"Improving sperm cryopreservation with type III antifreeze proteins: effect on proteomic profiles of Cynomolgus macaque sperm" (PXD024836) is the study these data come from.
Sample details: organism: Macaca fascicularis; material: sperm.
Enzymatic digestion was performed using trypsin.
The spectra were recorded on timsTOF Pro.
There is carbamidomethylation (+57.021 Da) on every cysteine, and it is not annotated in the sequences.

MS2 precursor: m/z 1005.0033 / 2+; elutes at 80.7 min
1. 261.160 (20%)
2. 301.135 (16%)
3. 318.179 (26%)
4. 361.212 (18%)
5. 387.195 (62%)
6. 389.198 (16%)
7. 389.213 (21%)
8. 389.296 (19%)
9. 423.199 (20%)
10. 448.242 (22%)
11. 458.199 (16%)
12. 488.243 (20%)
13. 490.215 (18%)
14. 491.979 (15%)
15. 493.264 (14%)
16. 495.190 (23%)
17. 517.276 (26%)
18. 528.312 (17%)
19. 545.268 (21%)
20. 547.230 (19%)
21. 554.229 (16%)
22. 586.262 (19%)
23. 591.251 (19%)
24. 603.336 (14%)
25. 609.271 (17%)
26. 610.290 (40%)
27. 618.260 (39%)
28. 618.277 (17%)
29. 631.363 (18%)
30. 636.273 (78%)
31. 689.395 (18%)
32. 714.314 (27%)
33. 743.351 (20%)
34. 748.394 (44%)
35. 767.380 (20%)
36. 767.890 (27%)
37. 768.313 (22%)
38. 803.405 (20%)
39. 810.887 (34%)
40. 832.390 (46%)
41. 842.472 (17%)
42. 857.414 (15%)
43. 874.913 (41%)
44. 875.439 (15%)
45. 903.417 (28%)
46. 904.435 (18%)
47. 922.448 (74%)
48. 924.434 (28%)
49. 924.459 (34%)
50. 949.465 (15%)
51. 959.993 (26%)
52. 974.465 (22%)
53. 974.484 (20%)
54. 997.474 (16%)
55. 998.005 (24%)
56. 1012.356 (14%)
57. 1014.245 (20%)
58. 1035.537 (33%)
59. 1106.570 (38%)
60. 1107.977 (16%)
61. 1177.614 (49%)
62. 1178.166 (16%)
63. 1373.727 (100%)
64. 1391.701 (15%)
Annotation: 261.160 b2 | 318.179 b3 | 387.195 y3 | 389.213 b4 | 488.243 y4 | 545.268 y10-NH3(2+) | 618.277 b6-H2O | 636.273 b6 | 748.394 y6 | 767.380 y14(2+) | 810.887 y15(2+) | 832.390 b8 | 874.913 y17(2+) | 875.439 a9 | 903.417 b9 | 904.435 y8-H2O | 922.448 y8 | 974.484 b10 | 1035.537 y9 | 1106.570 y10 | 1177.614 y11 | 1373.727 y13
Suggested sequence: LFGASCPVAALSSFLTPDR 99%
PTMs: only the fixed ones; Molecular formula: C90H141N23O27S; Precursor mass error: -8.3 ppm; Backbone bonds with an ion: 12 of 18; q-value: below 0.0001; Residues the ladder does not order: L1-F2, P7-V8, F14-L15, P17-R19